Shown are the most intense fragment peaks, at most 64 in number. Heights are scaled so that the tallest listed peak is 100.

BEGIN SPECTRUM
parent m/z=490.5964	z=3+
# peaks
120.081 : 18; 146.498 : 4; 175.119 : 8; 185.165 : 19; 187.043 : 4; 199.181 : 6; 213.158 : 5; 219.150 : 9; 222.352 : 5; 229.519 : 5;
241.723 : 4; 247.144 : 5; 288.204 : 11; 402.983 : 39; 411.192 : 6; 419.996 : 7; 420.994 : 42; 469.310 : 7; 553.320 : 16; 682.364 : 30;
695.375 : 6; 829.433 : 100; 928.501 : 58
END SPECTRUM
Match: EDALIVFEQHIR
Chance of being right: 99%
Other candidates: none close
Modifications: none; Formula: C66H104N18O20; Error: -0.0 ppm; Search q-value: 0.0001; Precursor neutral mass: 1468.767 Da; Order not fixed by the main ion series: E1-I5, Q9-H10
What each peak is:
- 829.433: y6
- 928.501: y7
- 682.364: y5
- 185.165: internal-IV-28
- 120.081: imm F
- 553.320: y4
- 288.204: y2
- 219.150: internal-VF-28
- 175.119: y1
- 411.192: b4-18
- 247.144: internal-VF
- 213.158: internal-IV

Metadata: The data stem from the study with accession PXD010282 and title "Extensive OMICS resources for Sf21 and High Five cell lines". The study covers Spodoptera frugiperda and Trichoplusia ni. The sample: strain: High Five; material: cells; extract: tryptic peptides, high pH reversed-phase prefractionated; method: MaxQuant Andromeda peak list, HCD FTMS. Proteins were cut into peptides with trypsin. Fragments with a clear isotope pattern were recalculated as singly charged ions.